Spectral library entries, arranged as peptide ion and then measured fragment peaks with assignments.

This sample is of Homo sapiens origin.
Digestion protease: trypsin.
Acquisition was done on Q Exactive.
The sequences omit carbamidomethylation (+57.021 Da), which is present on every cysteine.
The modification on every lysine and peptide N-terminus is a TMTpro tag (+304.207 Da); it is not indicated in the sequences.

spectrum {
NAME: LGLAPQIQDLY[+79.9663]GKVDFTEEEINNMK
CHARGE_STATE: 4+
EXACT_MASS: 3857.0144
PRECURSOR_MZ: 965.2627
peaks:
1. 582.356=2849 (y(2))
2. 659.441=10000 (b(4))
3. 696.392=2844 (y(3))
4. 793.424=1346 (y(4)-17)
5. 810.444=4219 (y(4))
6. 884.557=2864 (b(6))
7. 888.403=1027
8. 923.530=1061 (y(5))
9. 997.636=1848 (b(7))
10. 1043.578=2318 (b(13)^2)
11. 1093.121=3074 (b(14)^2)
12. 1125.702=1431 (b(8))
13. 1131.596=1567 (y(14)^2)
14. 1137.235=677
15. 1150.632=2020 (b(15)^2)
16. 1224.158=2043 (b(16)^2)
}
Estimated confidence: 99%